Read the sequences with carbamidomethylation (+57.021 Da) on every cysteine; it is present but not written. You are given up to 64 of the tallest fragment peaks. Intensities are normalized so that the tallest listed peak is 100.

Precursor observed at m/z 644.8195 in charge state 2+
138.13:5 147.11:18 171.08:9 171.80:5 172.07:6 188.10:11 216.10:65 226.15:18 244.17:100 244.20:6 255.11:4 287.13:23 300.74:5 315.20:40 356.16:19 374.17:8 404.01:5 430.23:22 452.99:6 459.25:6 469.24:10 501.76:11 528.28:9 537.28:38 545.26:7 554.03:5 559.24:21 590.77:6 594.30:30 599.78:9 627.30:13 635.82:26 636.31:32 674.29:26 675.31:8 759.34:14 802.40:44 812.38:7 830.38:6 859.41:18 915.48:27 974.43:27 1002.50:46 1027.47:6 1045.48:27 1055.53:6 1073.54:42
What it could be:
1. TNASLKEDDAPK [high]
Formula: C53H89N15O22
Monoisotopic mass: 1287.6307 Da
Explained intensity: 84%
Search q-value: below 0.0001
Protein: Nucleolar protein 1 (Nop2, G3GUM9)
Organism: Cricetulus griseus
Peak labels: y1 147.11 | a2 188.10 | b2 216.10 | y2-H2O 226.15 | y2 244.17 | b3 287.13 | y3 315.20 | b4-H2O 356.16 | b4 374.17 | y4 430.23 | b5-H2O 469.24 | y9++ 501.76 | y10-H2O++ 528.28 | y10++ 537.28 | y5 545.26 | y11++ 594.30 | prec-H2O++ 635.82 | prec-NH3++ 636.31 | y6 674.29 | y7 802.40 | b8 859.41 | y8 915.48 | b9 974.43 | y9 1002.50 | b10-H2O 1027.47 | b10 1045.48 | y10-H2O 1055.53 | y10 1073.54

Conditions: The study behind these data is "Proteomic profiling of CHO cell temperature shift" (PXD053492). Taxon: Cricetulus griseus. Recorded for this sample: strain: CHO-K1 (monoclonal antibody producing); material: cells; medium: SFM-II; treatment: 37 °C (no shift). The enzyme used for digestion was trypsin. Acquisition: HCD on Orbitrap Eclipse.